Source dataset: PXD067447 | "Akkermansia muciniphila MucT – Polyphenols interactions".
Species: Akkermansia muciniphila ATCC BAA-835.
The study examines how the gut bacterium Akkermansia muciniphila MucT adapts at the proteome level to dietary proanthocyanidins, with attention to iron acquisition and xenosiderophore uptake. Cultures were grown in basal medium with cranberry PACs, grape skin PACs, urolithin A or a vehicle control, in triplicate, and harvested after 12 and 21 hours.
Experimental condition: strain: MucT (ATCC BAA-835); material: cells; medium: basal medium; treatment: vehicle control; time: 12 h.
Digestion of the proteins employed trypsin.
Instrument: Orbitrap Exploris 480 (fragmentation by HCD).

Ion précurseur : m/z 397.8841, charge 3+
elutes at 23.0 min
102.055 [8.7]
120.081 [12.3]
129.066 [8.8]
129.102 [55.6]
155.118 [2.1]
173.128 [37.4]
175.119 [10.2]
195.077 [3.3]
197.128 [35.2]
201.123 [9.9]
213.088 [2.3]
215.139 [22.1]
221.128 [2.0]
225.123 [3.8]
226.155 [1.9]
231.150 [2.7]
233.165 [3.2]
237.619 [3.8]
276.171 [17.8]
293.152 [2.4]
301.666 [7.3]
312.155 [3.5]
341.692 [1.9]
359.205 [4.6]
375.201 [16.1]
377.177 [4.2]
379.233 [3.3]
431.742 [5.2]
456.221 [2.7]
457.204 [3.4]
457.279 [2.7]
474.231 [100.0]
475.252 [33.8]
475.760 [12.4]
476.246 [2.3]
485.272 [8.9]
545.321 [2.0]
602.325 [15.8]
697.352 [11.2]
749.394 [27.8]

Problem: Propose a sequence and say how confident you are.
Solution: EISIFKPSDR
Estimated probability: 0.99

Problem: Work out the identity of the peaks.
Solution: {"474.23": "y4", "173.13": "internal-IS-CO", "749.39": "y6", "215.14": "a2", "276.17": "internal-FK", "375.20": "y6²⁺", "602.33": "y5", "120.08": "F immonium", "175.12": "y1", "201.12": "internal-IS", "102.06": "a1", "301.67": "y5²⁺", "431.74": "y7²⁺", "377.18": "y3", "225.12": "b2-H2O", "237.62": "y4²⁺", "312.16": "b3-H2O", "457.20": "y4-NH3", "456.22": "y4-H2O", "293.15": "y5-NH3²⁺", "226.16": "internal-KP"}

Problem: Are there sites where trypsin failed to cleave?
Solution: No missed cleavages.

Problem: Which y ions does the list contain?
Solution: y1, y3, y4, y5, y6 and y7.